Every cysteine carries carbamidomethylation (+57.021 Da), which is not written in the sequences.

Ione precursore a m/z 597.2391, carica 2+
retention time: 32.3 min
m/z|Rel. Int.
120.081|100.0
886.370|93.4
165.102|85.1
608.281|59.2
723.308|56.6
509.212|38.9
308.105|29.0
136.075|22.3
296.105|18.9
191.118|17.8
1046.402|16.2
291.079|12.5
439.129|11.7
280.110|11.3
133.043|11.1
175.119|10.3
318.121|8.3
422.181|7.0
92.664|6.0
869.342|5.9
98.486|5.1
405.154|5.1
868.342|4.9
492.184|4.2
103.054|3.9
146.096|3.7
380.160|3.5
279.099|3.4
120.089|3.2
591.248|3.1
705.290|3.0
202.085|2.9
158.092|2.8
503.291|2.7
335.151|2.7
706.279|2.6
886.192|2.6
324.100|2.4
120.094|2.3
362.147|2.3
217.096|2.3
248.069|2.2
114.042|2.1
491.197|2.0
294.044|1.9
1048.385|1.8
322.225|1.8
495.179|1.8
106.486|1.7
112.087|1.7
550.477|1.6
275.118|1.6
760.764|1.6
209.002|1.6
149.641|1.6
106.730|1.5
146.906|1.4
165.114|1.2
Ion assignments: {"y1 +R": 175.119, "y2 +C": 335.151, "y3 +S": 422.181, "y4 +S": 509.212, "y5 +V": 608.281, "y6 +D": 723.308, "y7 +Y": 886.370, "y8 +C": 1046.402, "b2 +FC": 308.105, "y1-NH3": 158.092, "y2-NH3": 318.121, "y3-NH3": 405.154, "y4-H2O": 491.197, "y4-NH3": 492.184, "y6-H2O": 705.290, "y6-NH3": 706.279, "y7-NH3": 869.342, "a2": 280.110, "int. SC": 248.069, "int. YD": 279.099, "int. CY-CO": 296.105, "int. CY": 324.100, "int. CYD": 439.129, "immonium R-NH3": 112.087, "immonium F": 120.081, "immonium C(cam)": 133.043, "immonium Y": 136.075}
ID: FCYDVSSCR (prob. 0.99)
PTMs: only the fixed ones
Calculated monoisotopic mass: 1192.4641 Da
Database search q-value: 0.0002
Species: Homo sapiens
Neutral mass: 1192.464 Da
Residues the ladder does not order: none

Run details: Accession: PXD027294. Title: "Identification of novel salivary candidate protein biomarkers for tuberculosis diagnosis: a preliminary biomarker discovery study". Sample origin: Homo sapiens. Sample conditions: material: saliva. Protease for the digest: trypsin. Spectra were acquired by HCD fragmentation; the instrument was Q Exactive.